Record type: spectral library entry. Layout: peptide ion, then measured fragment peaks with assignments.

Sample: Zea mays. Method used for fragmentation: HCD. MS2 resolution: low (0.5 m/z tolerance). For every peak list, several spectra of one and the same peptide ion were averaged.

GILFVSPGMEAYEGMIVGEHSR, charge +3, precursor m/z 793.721
173.1|5;
224.2|6;
261.2|27;
318.2|10;
373.3|9;
389.3|10;
415.3|24;
484.3|8 y9-H2O++;
486.3|19;
528.4|9 y4;
573.3|10;
585.4|55 y5;
586.4|15 y5 iso1;
649.4|11;
684.5|43 y6;
778.4|11;
797.5|32 y7;
805.6|8;
838.5|7;
882.2|100 y16++;
916.7|9 y17-H2O++;
925.7|47 y17++;
928.6|15 y8;
969.6|5;
985.6|68 y9;
986.6|32 y9 iso1;
1114.6|52 y10;
1115.6|26 y10 iso1;
1277.7|48 y11;
1278.7|26 y11 iso1;
1279.6|10;
1348.7|41 y12;
1349.7|23 y12 iso1;
1477.8|22 y13;
1478.8|14 y13 iso1;
1665.9|8 y15
Conf.: 99%

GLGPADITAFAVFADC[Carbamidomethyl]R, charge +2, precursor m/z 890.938
129.2|12;
143.1|7 a2;
155.1|10;
169.1|7;
171.1|5 b2;
172.2|6;
175.2|9 y1;
183.2|6;
226.2|11;
284.2|33;
285.2|7;
318.2|7 y2-NH3;
335.2|73 y2;
336.2|10;
339.3|6;
341.2|33;
342.1|8;
368.3|9 a5;
369.3|10;
396.3|7 b5;
397.3|7;
408.3|5;
409.3|8;
424.3|6;
426.3|8;
436.3|8;
450.3|8 y3;
454.3|12;
465.3|11;
476.4|5;
480.4|6;
493.3|22 b6-H2O;
494.3|8 b6-H2O iso1;
511.3|7 b6;
521.3|12 y4;
522.4|6;
596.4|6 a7;
606.4|11 b7-H2O;
624.4|6 b7;
651.4|5 y5-NH3;
668.4|30 y5;
669.4|10 y5 iso1;
767.5|25 y6;
768.5|9 y6 iso1;
838.5|38 y7;
839.5|15 y7 iso1;
985.6|49 y8;
986.6|28 y8 iso1;
987.6|7;
1056.6|49 y9;
1057.6|29 y9 iso1;
1058.6|9;
1157.6|100 y10;
1158.6|62 y10 iso1;
1159.6|18;
1179.7|8;
1180.7|5;
1270.7|28 y11;
1271.7|20 y11 iso1;
1272.7|6;
1385.8|22 y12;
1386.8|18 y12 iso1;
1456.8|6 y13;
1457.8|6 y13 iso1
Conf.: 99%

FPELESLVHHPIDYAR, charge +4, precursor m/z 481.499
258.1|13;
357.2|3 b3-NH3;
409.3|50 y3;
436.4|19 y7++;
469.3|10 b4-H2O;
522.4|4;
524.3|35 y4;
556.4|8;
637.4|12 y5;
654.6|11 y11++;
685.4|4 b6-H2O;
734.4|100 y6;
735.5|35 y6 iso1;
775.7|9 y13++;
871.5|31 y7;
872.6|13 y7 iso1;
905.6|7;
1008.6|8 y8
Conf.: 99%

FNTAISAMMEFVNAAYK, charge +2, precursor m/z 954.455
120.1|88;
136.2|20 imm(Y);
173.1|22;
185.1|17;
201.1|24;
216.1|33;
228.1|15;
235.1|15;
262.0|72 b2;
269.1|14;
286.1|20;
287.1|24;
310.1|32 y2;
345.1|81 b3-H2O;
346.1|18;
362.0|10;
375.1|16;
381.1|24 y3;
389.1|21;
398.2|21;
400.2|14;
416.1|70 b4-H2O;
458.1|12;
459.1|10;
485.2|23;
502.2|14;
503.2|24;
529.2|19 b5-H2O;
547.2|17 b5;
557.2|13;
566.2|50 y5;
567.2|21 y5 iso1;
621.2|11;
665.3|29 y6;
697.3|13;
941.4|34 y8;
1036.2|9;
1072.5|47 y9;
1203.5|49 y10;
1204.5|28 y10 iso1;
1274.5|35 y11;
1275.6|24 y11 iso1;
1361.6|100 y12;
1362.6|58 y12 iso1;
1474.7|29 y13;
1475.7|23 y13 iso1
Conf.: 99%